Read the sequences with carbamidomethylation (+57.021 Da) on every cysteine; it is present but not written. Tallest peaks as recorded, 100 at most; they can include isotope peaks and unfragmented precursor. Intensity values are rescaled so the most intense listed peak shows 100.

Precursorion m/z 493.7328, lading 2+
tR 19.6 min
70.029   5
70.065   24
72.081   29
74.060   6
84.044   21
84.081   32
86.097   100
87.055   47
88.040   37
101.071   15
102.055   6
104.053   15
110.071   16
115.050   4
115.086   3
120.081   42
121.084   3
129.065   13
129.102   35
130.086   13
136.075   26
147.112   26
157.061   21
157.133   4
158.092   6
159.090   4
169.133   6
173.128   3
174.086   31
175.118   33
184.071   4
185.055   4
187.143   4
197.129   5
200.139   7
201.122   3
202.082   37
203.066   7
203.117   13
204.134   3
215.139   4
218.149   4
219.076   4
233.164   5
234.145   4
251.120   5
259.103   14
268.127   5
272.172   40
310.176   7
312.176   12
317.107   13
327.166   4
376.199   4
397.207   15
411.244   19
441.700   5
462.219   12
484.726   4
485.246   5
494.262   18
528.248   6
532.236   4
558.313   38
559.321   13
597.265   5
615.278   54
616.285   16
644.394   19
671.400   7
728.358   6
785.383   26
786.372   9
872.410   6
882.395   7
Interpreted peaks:
- 84.081: immonium K-NH3
- 86.097: immonium L/I
- 87.055: a1
- 104.053: immonium M
- 129.102: y1-H2O
- 130.086: y1-NH3
- 136.075: immonium Y
- 147.112: y1
- 173.128: IS-CO internal
- 174.086: a2
- 184.071: b2-H2O
- 185.055: b2-NH3
- 201.122: IS internal
- 202.082: b2
- 259.103: b3
- 310.176: y2
- 397.207: y3
- 484.726: p-H2O++
- 528.248: y4
- 597.265: y5-H2O
- 615.278: y5
- 616.285: y5 isotope
- 728.358: y6
- 785.383: y7
- 872.410: y8
Possible sequences:
#1 NSGISMSYK, 99%
Molecular formula: C41H67N11O15S | Explained intensity: 48% | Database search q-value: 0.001 | Observed mass: 985.451 Da | Residues whose order the peaks leave open: none

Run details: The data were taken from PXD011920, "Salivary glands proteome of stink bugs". Experimental condition: material: salivary glands (mature females); extract: soluble protein, trypsin digest. The sample was digested using trypsin. What were the spectra measured on? Q Exactive Plus.